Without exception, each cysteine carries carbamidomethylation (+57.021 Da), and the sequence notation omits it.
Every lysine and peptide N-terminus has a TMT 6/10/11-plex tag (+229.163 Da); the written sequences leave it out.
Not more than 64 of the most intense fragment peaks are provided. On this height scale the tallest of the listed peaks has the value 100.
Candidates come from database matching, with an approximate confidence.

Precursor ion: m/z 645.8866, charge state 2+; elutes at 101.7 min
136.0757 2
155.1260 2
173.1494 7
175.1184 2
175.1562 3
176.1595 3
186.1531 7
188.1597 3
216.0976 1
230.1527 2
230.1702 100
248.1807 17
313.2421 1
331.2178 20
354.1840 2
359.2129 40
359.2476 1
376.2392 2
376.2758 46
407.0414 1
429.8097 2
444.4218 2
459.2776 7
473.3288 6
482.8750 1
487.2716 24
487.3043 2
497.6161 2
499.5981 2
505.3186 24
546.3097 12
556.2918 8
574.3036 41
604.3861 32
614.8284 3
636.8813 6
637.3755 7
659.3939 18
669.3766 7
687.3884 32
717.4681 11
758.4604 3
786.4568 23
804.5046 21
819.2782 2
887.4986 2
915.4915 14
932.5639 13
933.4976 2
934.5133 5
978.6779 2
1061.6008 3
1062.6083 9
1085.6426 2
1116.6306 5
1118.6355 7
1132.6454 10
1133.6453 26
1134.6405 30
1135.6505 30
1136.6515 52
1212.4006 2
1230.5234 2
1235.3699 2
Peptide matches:
* EQSIVEK (99%)
Precursor error: -0.8 ppm; Cleavages seen: 6 of 6; Species: Homo sapiens; Residues the ladder does not order: none
Interpreted peaks: QS internal at 216.0976, intact tag at 230.1702, a1+ at 331.2178, b1+ at 359.2129, y1-NH3+ at 359.2476, y1+ at 376.2758, a2+ at 459.2776, b2+ at 487.2716, y2-H2O+ at 487.3043, y2+ at 505.3186, a3+ at 546.3097, b3-H2O+ at 556.2918, b3+ at 574.3036, y3+ at 604.3861, p-H2O++ at 636.8813, p-NH3++ at 637.3755, a4+ at 659.3939, b4-H2O+ at 669.3766, b4+ at 687.3884, y4+ at 717.4681, a5+ at 758.4604, b5+ at 786.4568, y5+ at 804.5046, a6+ at 887.4986, b6+ at 915.4915, y6+ at 932.5639

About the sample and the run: Sample organism: Homo sapiens. Recorded for this sample: material: lung tissue; clinical group: never-smoker lung adenocarcinoma without EGFR or ALK alteration; extract: tryptic peptides, high-pH reversed-phase fraction, global proteome; fraction: 4. The enzyme used for digestion was trypsin. The instrument in this experiment was Q Exactive; ions were fragmented by HCD.